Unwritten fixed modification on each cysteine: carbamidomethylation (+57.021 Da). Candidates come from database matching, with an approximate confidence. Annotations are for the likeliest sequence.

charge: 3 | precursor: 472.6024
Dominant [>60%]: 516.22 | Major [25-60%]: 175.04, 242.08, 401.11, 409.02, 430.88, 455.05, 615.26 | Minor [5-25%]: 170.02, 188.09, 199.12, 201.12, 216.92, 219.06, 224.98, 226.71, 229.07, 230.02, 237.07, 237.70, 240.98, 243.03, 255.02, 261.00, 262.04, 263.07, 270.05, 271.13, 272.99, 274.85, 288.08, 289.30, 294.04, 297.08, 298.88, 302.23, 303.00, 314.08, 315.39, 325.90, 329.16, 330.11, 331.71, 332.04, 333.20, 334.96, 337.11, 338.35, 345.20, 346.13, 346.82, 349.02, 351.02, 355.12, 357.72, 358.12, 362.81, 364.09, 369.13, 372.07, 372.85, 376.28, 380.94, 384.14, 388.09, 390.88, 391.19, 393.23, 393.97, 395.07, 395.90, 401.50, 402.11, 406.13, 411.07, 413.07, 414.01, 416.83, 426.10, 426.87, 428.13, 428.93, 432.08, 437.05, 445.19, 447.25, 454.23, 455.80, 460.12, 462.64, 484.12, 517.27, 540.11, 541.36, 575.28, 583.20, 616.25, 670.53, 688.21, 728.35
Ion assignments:
m/z 175.04: y1
m/z 288.08: y2
m/z 516.22: y4
m/z 615.26: y5
m/z 728.35: y6
m/z 242.08: b2
m/z 329.16: b3
m/z 460.12: b4
m/z 688.21: b6
m/z 401.11: y3 or b7^2+
m/z 517.27: y4 13C
m/z 616.25: y5 13C
Assignment: IQSMLDIVDLIR
Assignment confidence: high
Modifications: none
Calculated mass: 1414.7854 Da
Protein match: 4-alpha-glucanotransferase (Tery_1296, Q116E8)

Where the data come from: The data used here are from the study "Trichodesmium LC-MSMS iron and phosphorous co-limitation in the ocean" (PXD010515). Sampled organism(s): Trichodesmium erythraeum IMS101. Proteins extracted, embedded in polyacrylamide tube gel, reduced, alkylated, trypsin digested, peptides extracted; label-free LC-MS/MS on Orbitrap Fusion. Conditions of this sample: strain: IMS101. Protease: trypsin. Instrument of acquisition: Orbitrap Fusion. Low-resolution MS/MS; allow 0.5 m/z on fragment masses.